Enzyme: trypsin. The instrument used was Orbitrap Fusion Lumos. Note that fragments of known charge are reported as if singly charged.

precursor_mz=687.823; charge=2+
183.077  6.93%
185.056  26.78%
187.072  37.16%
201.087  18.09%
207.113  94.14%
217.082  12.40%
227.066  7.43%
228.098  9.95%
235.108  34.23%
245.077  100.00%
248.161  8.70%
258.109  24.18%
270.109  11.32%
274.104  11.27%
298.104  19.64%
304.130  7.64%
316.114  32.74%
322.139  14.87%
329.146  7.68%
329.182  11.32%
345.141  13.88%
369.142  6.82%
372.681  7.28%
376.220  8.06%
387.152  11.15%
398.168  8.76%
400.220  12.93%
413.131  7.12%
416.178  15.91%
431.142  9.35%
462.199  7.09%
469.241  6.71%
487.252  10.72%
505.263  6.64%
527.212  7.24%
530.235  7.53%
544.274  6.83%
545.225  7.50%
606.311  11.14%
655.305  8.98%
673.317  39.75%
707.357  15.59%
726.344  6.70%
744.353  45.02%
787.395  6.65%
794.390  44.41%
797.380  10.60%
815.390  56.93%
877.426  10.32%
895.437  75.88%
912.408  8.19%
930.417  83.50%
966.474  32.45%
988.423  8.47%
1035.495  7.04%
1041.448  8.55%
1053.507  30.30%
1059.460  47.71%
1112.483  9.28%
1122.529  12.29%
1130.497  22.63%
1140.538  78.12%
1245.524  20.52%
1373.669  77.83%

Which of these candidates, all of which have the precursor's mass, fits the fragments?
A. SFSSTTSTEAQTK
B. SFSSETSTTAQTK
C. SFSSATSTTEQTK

It is C, SFSSATSTTEQTK. b and y ions with a match: 7 for A, 7 for B and 12 for C.

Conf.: 99%
Labelled peaks: 248.161 -> y2, 376.220 -> y3, 505.263 -> y4, 606.311 -> y5, 707.357 -> y6, 794.390 -> y7, 895.437 -> y8, 966.474 -> y9, 1053.507 -> y10, 1140.538 -> y11, 235.108 -> b2, 322.139 -> b3, 487.252 -> y4-H2O, 877.426 -> y8-H2O, 1035.495 -> y10-H2O, 1122.529 -> y11-H2O, 304.130 -> b3-H2O, 462.199 -> b5-H2O, 207.113 -> a2